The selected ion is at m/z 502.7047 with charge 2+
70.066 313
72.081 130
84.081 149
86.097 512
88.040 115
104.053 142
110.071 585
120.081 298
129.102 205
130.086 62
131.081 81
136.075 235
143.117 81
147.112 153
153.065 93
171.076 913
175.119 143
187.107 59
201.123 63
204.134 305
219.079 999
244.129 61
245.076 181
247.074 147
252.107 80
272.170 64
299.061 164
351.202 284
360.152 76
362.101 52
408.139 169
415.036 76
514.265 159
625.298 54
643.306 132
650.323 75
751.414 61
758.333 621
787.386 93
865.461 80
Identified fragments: 84.08 -> imm(K-NH3) | 88.04 -> a1+ | 104.05 -> imm(M) | 120.08 -> imm(F) | 129.10 -> y1-H2O+ | 130.09 -> y1-NH3+ | 136.08 -> imm(Y) | 147.11 -> y1+ | 187.11 -> y2-NH3+ | 204.13 -> y2+ | 219.08 -> a2+ | 245.08 -> DE internal | 247.07 -> b2+ | 351.20 -> y3+ | 362.10 -> b3+ | 408.14 -> DEY internal | 514.27 -> y4+ | 625.30 -> y5-H2O+ | 643.31 -> y5+ | 758.33 -> y6+
Proposed sequence: DMDEYFGK - 99%
Formula: C44H61N9O16S
Monoisotopic mass: 1003.3957 Da
Cleavages seen: 6 of 7
Observed mass: 1003.395 Da

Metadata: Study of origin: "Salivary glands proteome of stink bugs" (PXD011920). Peptides were produced with trypsin as the protease. Measured on Q Exactive Plus.